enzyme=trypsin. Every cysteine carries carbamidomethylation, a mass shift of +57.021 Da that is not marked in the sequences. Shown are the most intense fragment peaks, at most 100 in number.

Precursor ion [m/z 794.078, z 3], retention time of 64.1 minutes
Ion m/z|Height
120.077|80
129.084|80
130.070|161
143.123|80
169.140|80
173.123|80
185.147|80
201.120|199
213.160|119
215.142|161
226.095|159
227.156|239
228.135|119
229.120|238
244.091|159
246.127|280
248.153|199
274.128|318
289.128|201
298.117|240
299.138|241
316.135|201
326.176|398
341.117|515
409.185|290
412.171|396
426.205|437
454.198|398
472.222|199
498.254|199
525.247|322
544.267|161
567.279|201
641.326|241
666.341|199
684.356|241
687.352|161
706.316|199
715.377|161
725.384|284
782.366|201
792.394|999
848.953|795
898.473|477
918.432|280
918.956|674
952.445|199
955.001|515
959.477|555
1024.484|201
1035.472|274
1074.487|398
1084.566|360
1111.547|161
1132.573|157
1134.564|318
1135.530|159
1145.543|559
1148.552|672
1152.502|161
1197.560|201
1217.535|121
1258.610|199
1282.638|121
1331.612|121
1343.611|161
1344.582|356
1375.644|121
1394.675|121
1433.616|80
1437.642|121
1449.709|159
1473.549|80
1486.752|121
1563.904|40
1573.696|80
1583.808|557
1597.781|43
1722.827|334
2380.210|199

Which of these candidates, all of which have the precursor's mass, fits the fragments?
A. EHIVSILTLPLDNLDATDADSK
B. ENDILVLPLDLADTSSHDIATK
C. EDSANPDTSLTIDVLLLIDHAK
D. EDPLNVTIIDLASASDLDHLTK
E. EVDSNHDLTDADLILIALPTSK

The peptide is ENDILVLPLDLADTSSHDIATK (B). b and y ions with a match: 1 for A, 15 for B, 0 for C, 1 for D and 2 for E.

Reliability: 99%
Peak annotations:
mz,ion
244.091,b2
248.153,y2
341.117,b3-H2O
454.198,b4-H2O
472.222,b4
567.279,b5-H2O
666.341,b6-H2O
684.356,b6
687.352,y13^2+
792.394,y15^2+
848.953,y16^2+
898.473,y17^2+
955.001,y18^2+
959.477,y9
1074.487,y10
1145.543,y11
1258.610,y12
1486.752,y14
1583.808,y15
2380.210,p
Probable second peptide in the scan: EWNILCITDVVYNHTATNSK (3+, m/z 793.39): y9 1035.472, y10 1134.564, y13 1449.709, y15 1722.827